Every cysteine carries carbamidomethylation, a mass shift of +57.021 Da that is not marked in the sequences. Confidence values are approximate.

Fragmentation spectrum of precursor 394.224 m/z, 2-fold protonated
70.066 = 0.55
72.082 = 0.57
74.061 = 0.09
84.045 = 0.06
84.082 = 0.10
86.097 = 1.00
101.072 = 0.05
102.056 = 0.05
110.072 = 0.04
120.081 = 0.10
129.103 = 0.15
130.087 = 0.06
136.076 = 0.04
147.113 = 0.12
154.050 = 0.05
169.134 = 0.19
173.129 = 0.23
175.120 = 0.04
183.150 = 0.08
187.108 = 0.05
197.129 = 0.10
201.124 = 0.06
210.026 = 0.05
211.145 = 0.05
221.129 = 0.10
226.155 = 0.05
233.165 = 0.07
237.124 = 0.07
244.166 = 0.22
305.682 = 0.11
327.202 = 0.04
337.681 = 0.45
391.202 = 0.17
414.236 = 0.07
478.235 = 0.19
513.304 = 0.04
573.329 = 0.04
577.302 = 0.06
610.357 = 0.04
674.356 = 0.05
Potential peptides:
1. LPVSPM(ox)K (secure)
Chemical formula: C35H62N8O10S
Backbone bonds with an ion: 5 of 6
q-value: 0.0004
Protein match: Uncharacterized protein (FUG_LOCUS407374, A0A2H3HBK8)
Protein's organism: Gibberella zeae
Precursor neutral mass: 786.433 Da
Order not fixed by the main ion series: P5-M6
Fragment ions:
70.066 = 0.55 (immonium P)
72.082 = 0.57 (immonium V)
74.061 = 0.09 (?)
84.045 = 0.06 (?)
84.082 = 0.10 (immonium K-NH3)
86.097 = 1.00 (immonium L/I)
101.072 = 0.05 (?)
102.056 = 0.05 (?)
110.072 = 0.04 (?)
120.081 = 0.10 (?)
129.103 = 0.15 (y_1-H2O)
130.087 = 0.06 (y_1-NH3)
136.076 = 0.04 (?)
147.113 = 0.12 (y_1)
154.050 = 0.05 (?)
169.134 = 0.19 (int(PV-CO))
173.129 = 0.23 (?)
175.120 = 0.04 (?)
183.150 = 0.08 (a_2)
187.108 = 0.05 (int(VS))
197.129 = 0.10 (int(PV))
201.124 = 0.06 (?)
210.026 = 0.05 (?)
211.145 = 0.05 (b_2)
221.129 = 0.10 (?)
226.155 = 0.05 (?)
233.165 = 0.07 (?)
237.124 = 0.07 (?)
244.166 = 0.22 (?)
305.682 = 0.11 (y_6-CH4SO++)
327.202 = 0.04 (y_3-CH4SO)
337.681 = 0.45 (y_6++)
391.202 = 0.17 (y_3)
414.236 = 0.07 (y_4-CH4SO)
478.235 = 0.19 (y_4)
513.304 = 0.04 (y_5-CH4SO)
573.329 = 0.04 (?)
577.302 = 0.06 (y_5)
610.357 = 0.04 (y_6-CH4SO)
674.356 = 0.05 (y_6)

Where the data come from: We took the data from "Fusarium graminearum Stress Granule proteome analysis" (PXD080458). Organism of origin: Fusarium graminearum. enzyme=trypsin. Tandem mass spectra were obtained on Q Exactive.